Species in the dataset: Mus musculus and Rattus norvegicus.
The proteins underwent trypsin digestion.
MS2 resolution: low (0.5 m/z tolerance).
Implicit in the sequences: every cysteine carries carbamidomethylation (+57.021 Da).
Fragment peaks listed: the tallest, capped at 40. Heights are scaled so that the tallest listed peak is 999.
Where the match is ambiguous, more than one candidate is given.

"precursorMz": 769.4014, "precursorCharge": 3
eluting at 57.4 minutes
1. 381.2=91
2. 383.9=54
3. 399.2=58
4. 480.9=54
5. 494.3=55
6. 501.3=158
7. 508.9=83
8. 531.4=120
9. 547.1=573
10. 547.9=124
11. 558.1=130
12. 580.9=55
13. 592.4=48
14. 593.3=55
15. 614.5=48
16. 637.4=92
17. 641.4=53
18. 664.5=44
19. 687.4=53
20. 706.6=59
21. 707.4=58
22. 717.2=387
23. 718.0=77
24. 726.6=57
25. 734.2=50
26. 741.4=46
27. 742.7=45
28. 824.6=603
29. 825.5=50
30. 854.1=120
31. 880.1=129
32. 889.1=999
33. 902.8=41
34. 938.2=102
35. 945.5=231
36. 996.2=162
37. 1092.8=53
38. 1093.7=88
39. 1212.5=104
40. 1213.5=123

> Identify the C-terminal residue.
Residue: arginine (R).

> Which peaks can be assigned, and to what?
{"y6++": 383.9, "y8++": 480.9, "y9++": 531.4, "y10++": 580.9, "y11++": 637.4, "y12++": 717.2, "y14++": 824.6, "y15++": 889.1, "y16++": 945.5, "y17++": 996.2, "y17+++": 664.5, "y19+++": 726.6, "y15-H2O++": 880.1, "b6-H2O": 641.4, "b11-H2O++": 614.5}

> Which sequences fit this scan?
{"EGETLELTCLVTGHPRPQIR": "near certain, 99%"}

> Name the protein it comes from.
MAM domain-containing glycosylphosphatidylinositol anchor protein 2 (Mdga2, P60755, Mus musculus), residues 54 to 73; the same sequence is also encoded elsewhere (other genes: 1).

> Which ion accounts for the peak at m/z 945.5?
m/z 945.5 represents y16++, namely the last 16 residues (LELTCLVTGHPRPQIR), charge 2+.

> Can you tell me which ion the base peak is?
The ion y15++ gives the peak at m/z 889.1; it corresponds to the last 15 residues (ELTCLVTGHPRPQIR), charge 2+.